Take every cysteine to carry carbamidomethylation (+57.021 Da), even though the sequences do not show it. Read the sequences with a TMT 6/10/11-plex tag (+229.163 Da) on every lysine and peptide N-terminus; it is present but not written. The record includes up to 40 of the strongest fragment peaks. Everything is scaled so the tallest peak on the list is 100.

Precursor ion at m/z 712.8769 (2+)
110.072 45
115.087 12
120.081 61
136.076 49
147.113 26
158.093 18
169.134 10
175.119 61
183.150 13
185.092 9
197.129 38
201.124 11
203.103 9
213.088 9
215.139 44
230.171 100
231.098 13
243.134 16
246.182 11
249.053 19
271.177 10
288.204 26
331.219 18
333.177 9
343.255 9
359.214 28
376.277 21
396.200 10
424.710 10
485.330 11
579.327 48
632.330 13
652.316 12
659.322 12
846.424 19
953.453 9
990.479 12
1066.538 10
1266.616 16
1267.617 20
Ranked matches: {"EICVDGSFLR": "high"}
Mods: only the fixed ones; Mass error: +4.2 ppm; Explained intensity: 48%; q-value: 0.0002; Protein match: Iron-sulfur cluster assembly 2 homolog, mitochondrial (Dmel\CG13623, Q9VC65); Location: 47-56; Protein's organism: Drosophila melanogaster; Stretches of unproven order: V4-D5, G6-S7
Fragment annotation:
| m/z | ion |
|---|---|
| 120.081 | imm(F) |
| 158.093 | y1-NH3 |
| 175.119 | y1 |
| 230.171 | cleaved tag |
| 271.177 | y2-NH3 |
| 288.204 | y2 |
| 331.219 | a1 |
| 359.214 | b1 |
| 579.327 | y5 |
| 632.330 | b3 |
| 846.424 | b5 |
| 953.453 | y8 |
| 990.479 | b7 |
| 1066.538 | y9 |

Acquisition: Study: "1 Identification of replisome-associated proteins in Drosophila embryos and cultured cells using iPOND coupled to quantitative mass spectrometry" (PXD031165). The sample derives from Drosophila melanogaster. Sample details: extract: iPOND streptavidin pull-down of EdU-labelled nascent chromatin; multiplexed conditions: EdU pulse and thymidine chase replicates. Digested with trypsin. The fragmentation method was HCD.